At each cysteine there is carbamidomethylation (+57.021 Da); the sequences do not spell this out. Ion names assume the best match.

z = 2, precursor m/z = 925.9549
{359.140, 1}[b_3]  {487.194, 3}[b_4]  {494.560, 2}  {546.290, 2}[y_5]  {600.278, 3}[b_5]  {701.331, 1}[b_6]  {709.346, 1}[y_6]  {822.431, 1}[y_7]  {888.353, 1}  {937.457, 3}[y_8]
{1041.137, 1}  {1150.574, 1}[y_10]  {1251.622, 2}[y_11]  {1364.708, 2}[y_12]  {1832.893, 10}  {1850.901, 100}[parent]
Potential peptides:
1. CPTQLTNVDLYGNDIK (confident)
Formula: C79H127N21O28S | Matched intensity: 90% | Bonds covered: 8 of 15 | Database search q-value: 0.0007 | Measured neutral mass: 1849.895 Da | Order taken from the database: C1-T3, N7-V8, G12-K16

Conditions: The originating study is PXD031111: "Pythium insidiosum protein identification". Sampled organism(s): Pythium sp. PV So7. The sample: strain: Pi-S; material: cell-free culture filtrate; medium: Sabouraud dextrose broth; time: 7 days; treatment: 25 °C (ambient temperature). Peptides were produced with trypsin as the protease. The instrument used was Bruker Daltonics micrOTOF series.